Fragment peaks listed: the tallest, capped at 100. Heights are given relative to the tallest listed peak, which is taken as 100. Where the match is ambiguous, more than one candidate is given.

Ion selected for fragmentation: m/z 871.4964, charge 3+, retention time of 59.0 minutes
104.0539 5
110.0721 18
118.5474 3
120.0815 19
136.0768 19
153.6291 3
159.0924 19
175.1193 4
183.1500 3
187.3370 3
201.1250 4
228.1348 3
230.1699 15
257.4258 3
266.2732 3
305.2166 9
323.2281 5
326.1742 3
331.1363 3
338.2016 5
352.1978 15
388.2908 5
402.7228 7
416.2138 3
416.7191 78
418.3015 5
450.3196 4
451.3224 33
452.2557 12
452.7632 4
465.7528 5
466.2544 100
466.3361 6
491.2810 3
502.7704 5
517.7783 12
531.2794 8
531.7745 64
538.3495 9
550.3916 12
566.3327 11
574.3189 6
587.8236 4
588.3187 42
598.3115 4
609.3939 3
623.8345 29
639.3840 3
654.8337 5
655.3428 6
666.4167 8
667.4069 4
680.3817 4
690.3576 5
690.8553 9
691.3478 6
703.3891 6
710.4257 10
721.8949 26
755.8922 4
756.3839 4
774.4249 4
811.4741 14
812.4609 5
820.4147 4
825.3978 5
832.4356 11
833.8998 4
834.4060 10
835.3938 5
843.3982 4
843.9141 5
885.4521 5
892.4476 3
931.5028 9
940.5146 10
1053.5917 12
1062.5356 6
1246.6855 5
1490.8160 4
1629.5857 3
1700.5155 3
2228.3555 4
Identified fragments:
- 104.0539: imm. M
- 110.0721: imm. H
- 120.0815: imm. F
- 201.1250: internal-TV
- 305.2166: cleaved tag
- 352.1978: b3^2
- 416.7191: b4^2
- 451.3224: y1
- 466.2544: b5^2
- 531.7745: b6^2
- 550.3916: y2
- 566.3327: b2
- 588.3187: b7^2
- 623.8345: b8^2
- 680.3817: b9^2
- 703.3891: b3
- 710.4257: y3
- 721.8949: b10-H2O^2
- 811.4741: y4
- 832.4356: b4
- 931.5028: b5
- 940.5146: y5
- 1053.5917: y6
- 1062.5356: b6
Top candidate: [+304.2071]-NFHEVMLALTVLETC[+57.0215]VK[+304.2071] (fairly confident)
PTMs: a TMTpro tag on the N-terminus, carbamidomethylation on C15 and a TMTpro tag on K17 | Molecular formula: C105[13C]14H196N24[15N]4O32S2 | Mass error: +11.9 ppm | Taxon: Mus musculus | Neutral mass: 2611.467 Da

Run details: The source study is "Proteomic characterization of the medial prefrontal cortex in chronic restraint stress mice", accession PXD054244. Species: Mus musculus. Enzyme: trypsin. MS/MS acquired on Orbitrap Fusion Lumos.